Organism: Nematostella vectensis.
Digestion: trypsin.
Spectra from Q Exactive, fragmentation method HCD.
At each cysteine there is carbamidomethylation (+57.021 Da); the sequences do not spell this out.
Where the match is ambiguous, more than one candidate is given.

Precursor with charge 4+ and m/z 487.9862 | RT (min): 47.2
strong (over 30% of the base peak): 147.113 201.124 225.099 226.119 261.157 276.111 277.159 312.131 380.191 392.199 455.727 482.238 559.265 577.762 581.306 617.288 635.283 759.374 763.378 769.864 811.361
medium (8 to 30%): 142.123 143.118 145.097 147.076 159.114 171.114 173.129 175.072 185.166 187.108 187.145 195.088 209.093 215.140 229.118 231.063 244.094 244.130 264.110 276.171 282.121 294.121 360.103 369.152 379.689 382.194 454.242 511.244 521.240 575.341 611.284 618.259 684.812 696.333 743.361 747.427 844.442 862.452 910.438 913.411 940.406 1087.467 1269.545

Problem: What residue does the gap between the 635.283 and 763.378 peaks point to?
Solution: Gap of 128.095 observed, consistent with residue mass 128.095 for lysine (K).

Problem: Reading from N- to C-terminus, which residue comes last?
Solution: It is lysine (K).

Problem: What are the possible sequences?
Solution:
1. VSSHGLVDDEFKNEMNK (prob. 99%)

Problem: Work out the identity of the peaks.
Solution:
143.118,GL-CO internal
147.076,SS-CO internal
147.113,y1
159.114,a2
171.114,GL internal
175.072,SS internal
187.108,b2
195.088,HG internal
225.099,SH internal
231.063,DD internal
244.094,NE internal
244.130,y2-NH3
261.157,y2
264.110,SHG-H2O internal
276.171,FK internal
282.121,SHG internal
294.121,SSH-H2O internal
312.131,SSH internal
360.103,DDE internal
369.152,SSHG internal
382.194,y6++
392.199,y3
455.727,y7++
511.244,y8-H2O++
521.240,y4
559.265,y14+++
577.762,y9++
581.306,b6
617.288,y16+++
618.259,y5-NH3
635.283,y5
684.812,y11++
763.378,y6
769.864,y13++
910.438,b9
1269.545,y10

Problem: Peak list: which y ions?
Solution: y1, y2, y3, y4, y5, y6, y7, y9, y10, y11, y13, y14 and y16.

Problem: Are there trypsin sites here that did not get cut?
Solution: Count: 1. Location: after K12.

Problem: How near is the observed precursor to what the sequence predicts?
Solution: Calc. m/z 487.9822, error +8.2 ppm.

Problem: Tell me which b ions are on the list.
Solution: b2, b6 and b9.